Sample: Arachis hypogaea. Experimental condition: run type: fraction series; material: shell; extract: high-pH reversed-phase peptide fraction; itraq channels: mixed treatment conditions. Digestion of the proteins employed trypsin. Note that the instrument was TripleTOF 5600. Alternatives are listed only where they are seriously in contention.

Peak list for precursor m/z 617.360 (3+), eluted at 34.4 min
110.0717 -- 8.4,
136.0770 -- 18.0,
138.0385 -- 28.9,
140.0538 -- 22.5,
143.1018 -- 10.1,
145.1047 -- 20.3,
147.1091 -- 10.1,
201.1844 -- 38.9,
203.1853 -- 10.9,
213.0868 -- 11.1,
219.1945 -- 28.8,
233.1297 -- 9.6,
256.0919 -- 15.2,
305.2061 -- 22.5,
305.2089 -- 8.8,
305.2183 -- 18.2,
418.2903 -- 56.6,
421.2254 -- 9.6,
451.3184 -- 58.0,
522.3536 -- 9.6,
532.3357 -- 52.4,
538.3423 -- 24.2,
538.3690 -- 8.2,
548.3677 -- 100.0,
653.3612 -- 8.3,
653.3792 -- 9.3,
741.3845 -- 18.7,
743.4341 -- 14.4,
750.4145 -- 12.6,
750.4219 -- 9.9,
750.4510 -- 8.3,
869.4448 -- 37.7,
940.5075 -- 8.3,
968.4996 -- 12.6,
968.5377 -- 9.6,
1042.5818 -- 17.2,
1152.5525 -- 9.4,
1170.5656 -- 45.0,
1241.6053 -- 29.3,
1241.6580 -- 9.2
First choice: [iTRAQ8plex]-INPNIGEFLPK[iTRAQ8plex]
Chance of being right: 99%
Formula: C72[13C]14H140N20[15N]2O22; Calculated monoisotopic mass: 1849.0923 Da; Matched intensity: 36%; Order not fixed by the main ion series: P3-N4, I5-E7, F8-L9
Peaks accounted for: 305.21 is cleaved tag | 418.29 is b1 | 451.32 is y1 | 532.34 is b2 | 548.37 is y2 | 743.43 is b4 | 1042.58 is b7